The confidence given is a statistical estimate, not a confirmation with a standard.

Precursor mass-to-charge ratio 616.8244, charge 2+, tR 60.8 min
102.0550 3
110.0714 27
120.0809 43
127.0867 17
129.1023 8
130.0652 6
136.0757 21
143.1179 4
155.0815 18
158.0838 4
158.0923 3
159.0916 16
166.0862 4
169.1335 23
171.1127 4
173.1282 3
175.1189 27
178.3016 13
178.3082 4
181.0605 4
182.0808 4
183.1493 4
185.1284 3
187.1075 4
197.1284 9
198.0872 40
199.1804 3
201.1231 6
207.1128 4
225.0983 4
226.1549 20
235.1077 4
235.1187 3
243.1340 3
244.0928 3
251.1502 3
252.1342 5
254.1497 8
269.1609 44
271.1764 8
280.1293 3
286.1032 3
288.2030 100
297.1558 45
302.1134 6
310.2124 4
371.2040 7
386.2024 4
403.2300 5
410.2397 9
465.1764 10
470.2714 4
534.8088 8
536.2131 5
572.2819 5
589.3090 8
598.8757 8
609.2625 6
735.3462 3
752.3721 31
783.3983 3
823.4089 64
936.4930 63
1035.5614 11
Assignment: (+43.01)-GPVLAYWDIR (0.85) or anything else (0.15)
Modified residues: carbamylation on the N-terminus; Elemental formula: C58H85N15O15; Calculated monoisotopic mass: 1231.6350 Da; Explained intensity: 68%; Bond coverage: 8 of 9; From protein: Glutathione S-transferase (O3P69_015241, A0AAW0T3I6); Location: 2-11; Taxon: Scylla paramamosain; Order not fixed by the main ion series: G1-P2
Assignments: 136.0757 -> Y immonium; 158.0923 -> y1-NH3; 159.0916 -> W immonium; 169.1335 -> internal PV-CO; 175.1189 -> y1; 185.1284 -> internal LA; 197.1284 -> internal PV; 198.0872 -> b2; 207.1128 -> internal AY-CO; 235.1077 -> internal AY; 269.1609 -> a3; 271.1764 -> y2-NH3; 288.2030 -> y2; 297.1558 -> b3; 302.1134 -> internal WD; 310.2124 -> internal PVL; 386.2024 -> y3-NH3; 403.2300 -> y3; 410.2397 -> b4; 465.1764 -> internal YWD; 536.2131 -> internal AYWD; 572.2819 -> y4-NH3; 589.3090 -> y4; 735.3462 -> y5-NH3; 752.3721 -> y5; 823.4089 -> y6; 936.4930 -> y7; 1035.5614 -> y8

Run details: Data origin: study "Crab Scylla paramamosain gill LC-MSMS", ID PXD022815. Sample: Scylla paramamosain. Digestion: trypsin. Fragmentation: HCD; instrument: Orbitrap Fusion Lumos.